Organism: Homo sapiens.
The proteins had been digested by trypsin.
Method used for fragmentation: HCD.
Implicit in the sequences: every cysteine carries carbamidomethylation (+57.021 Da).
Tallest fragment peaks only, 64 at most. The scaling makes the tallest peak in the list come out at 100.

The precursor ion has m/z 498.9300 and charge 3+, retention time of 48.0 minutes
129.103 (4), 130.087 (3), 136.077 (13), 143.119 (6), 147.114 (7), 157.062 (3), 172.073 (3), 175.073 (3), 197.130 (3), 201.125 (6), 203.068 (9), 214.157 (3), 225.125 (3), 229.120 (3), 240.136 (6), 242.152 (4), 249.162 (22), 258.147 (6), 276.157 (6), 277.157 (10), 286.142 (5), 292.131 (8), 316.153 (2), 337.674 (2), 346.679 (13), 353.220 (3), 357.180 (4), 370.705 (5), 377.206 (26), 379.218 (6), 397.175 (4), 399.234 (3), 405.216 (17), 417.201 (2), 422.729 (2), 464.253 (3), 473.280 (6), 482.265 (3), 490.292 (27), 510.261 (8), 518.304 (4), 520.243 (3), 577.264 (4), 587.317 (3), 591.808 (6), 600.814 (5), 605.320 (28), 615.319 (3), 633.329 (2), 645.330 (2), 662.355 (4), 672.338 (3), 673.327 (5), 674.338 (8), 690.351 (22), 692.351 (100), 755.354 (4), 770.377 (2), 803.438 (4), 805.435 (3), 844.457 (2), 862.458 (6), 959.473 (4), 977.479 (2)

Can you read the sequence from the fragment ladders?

Precursor record: m/z 498.9300 | charge 3+ | neutral mass 1493.768 Da.

y series | from C-terminus | start H2O + H+ (19.018):
y1 147.114: +128.096 = K
y2 276.157: +129.043 = E
y3 377.206: +101.049 = T
y4 490.292: +113.086 = L/I
y5 605.320: +115.028 = D
y6 692.351: +87.031 = S
y7 805.435: +113.084 = L/I
y8 862.458: +57.023 = G
y9 977.479: +115.021 = D
Intact peptide (MH+) less the final y ion: 517.30 = unidentified residues

The b series is read from the N-terminus and starts from a proton (1.007):
b2 277.157: +276.150 = maybe L/I + Y; order not shown
b3 405.216: +128.059 = Q
b4 518.304: +113.088 = L/I
b5 633.329: +115.025 = D
b6 690.351: +57.022 = G
b7 803.438: +113.087 = L/I

Sequence with mass gaps: [276.150 Da]QLDGLSDLTEK. Read L as L or I.

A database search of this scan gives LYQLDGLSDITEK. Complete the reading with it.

Gap 276.150 -> LY (276.147)
The whole peptide comes to 1493.761 Da, against 1493.768 measured.

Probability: 99%
Peak assignments: y1 = 147.114, y2 = 276.157, y3 = 377.206, y4 = 490.292, y5 = 605.320, y6 = 692.351, y6(2+) = 346.679, y7 = 805.435, y8 = 862.458, y9 = 977.479, b2 = 277.157, b3 = 405.216, b4 = 518.304, b5 = 633.329, b6 = 690.351, b7 = 803.438, y1-18 = 129.103, y1-17 = 130.087, y2-18 = 258.147, y6-18 = 674.338, y6-18(2+) = 337.674, y8-18(2+) = 422.729, y9-18 = 959.473, y11-18(2+) = 600.814, b5-18 = 615.319, b6-18 = 672.338, b6-17 = 673.327, a2 = 249.162, a6 = 662.355, int SD-28 = 175.073, int LS = 201.125, int SD = 203.068, int QL-28 = 214.157, int LD = 229.120, int QL = 242.152, int LDG = 286.142, int YQ = 292.131, int LSD = 316.153, int QLD = 357.180, int SDIT = 417.201, int YQLD = 520.243, immonium Y = 136.077